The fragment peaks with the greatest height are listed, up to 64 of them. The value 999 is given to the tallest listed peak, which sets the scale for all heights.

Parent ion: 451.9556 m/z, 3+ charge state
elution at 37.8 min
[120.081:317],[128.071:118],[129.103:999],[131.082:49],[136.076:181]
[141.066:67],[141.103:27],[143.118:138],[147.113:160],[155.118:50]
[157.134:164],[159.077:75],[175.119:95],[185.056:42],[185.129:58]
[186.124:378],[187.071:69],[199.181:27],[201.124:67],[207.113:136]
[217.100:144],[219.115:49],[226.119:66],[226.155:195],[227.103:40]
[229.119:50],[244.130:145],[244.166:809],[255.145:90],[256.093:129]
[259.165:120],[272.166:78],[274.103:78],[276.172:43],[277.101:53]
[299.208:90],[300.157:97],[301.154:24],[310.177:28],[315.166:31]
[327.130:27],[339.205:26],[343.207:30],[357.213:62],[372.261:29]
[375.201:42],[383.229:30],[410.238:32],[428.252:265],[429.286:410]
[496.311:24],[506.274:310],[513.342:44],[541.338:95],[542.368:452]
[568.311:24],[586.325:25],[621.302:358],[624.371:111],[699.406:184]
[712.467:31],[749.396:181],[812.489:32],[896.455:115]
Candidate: KDLAITGIIGKPK - almost certain
Formula: C62H112N16O17; Calculated monoisotopic mass: 1352.8391 Da; Intensity explained: 50%; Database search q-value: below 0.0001; Neutral mass: 1352.845 Da; Residues whose order the peaks leave open: K1-D2
Identified fragments: y1-H2O+ (129.103); y1+ (147.113); b2-H2O+ (226.119); y2-H2O+ (226.155); b2-NH3+ (227.103); b2+ (244.130); y2+ (244.166); int IGK (299.208); b3-H2O+ (339.205); b3+ (357.213); y3+ (372.261); b4-H2O+ (410.238); b4+ (428.252); y4+ (429.286); a5+ (513.342); b5+ (541.338); y5+ (542.368); b6-H2O+ (624.371); b7+ (699.406); y7+ (712.467); b8+ (812.489)
Looks chimeric with: IADSAFKDYAPR, charge 3, m/z 451.90; its peaks: y1+ (175.119); b2+ (185.129); b3+ (300.157); y3+ (343.207); y4+ (506.274); y5+ (621.302); y6+ (749.396)

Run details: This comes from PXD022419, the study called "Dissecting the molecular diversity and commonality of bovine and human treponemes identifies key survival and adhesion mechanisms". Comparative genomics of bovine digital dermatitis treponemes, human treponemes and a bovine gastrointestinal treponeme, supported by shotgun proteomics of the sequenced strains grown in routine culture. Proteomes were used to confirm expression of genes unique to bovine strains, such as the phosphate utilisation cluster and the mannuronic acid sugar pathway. Conditions of this sample: material: cell pellet. The sample was digested using trypsin. The instrument was Q Exactive.